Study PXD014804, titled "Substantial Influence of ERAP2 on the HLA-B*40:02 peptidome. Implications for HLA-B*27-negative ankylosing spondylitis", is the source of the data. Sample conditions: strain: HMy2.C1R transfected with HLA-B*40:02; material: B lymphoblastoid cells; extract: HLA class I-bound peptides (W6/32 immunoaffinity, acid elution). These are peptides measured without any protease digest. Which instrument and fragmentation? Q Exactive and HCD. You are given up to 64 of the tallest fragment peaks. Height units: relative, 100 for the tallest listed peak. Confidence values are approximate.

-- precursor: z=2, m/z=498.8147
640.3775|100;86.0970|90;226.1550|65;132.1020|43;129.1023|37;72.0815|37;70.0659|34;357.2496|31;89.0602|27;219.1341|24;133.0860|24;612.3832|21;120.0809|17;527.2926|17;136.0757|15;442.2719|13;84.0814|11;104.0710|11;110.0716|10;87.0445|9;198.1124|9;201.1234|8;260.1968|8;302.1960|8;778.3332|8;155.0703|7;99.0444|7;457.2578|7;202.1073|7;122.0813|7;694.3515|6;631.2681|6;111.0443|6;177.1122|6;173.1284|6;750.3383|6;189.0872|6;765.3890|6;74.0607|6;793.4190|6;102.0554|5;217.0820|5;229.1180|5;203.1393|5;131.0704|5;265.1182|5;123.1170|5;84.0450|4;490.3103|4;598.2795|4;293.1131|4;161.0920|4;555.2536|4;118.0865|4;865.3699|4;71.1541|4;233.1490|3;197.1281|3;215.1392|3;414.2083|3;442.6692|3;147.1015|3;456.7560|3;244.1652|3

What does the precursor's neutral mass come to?
It is 995.615 Da, since (m/z − 1.00728) × 2 gives that value.

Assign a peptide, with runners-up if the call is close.
REQLLPKL
Probability: 99%

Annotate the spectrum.
132.1020 → y1
260.1968 → y2
357.2496 → y3
414.2083 → b3
527.2926 → b4
640.3775 → b5
612.3832 → a5
70.0659 → Imm-P
84.0450 → Imm-E-H2O
84.0814 → Imm-K-NH3
86.0970 → Imm-L/I
102.0554 → Imm-E

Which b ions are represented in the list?
b3, b4 and b5.